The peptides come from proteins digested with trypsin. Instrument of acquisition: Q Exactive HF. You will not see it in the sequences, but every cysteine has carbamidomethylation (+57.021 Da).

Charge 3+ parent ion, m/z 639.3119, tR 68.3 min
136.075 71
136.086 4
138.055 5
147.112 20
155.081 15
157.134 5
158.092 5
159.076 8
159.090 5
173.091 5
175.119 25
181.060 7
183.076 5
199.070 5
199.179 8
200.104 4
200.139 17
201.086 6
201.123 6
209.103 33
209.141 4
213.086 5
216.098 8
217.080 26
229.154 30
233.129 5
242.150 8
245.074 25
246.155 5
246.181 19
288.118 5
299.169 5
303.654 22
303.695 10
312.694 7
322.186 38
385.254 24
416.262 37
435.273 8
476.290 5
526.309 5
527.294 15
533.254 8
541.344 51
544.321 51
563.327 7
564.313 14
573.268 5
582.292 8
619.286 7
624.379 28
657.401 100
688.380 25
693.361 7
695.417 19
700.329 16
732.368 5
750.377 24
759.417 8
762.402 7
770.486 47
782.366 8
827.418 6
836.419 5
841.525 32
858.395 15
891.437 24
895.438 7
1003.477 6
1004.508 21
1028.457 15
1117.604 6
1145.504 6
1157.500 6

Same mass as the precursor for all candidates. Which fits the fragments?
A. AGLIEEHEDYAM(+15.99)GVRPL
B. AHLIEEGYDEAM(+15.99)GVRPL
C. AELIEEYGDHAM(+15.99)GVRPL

Choice B (AHLIEEGYDEAM(+15.99)GVRPL). Number of matched b and y ions: 8 for A, 14 for B and 7 for C.

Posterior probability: 0.99
Assignments:
136.075	immonium Y
541.344	y5
322.186	b3
209.103	b2
229.154	y2
624.379	y6-CH4SO
688.380	y6
750.377	b7
385.254	y3
695.417	y7-CH4SO
1028.457	b9
564.313	b5
435.273	b4
759.417	y7
693.361	b6
1157.500	b10
1003.477	y9
732.368	b7-H2O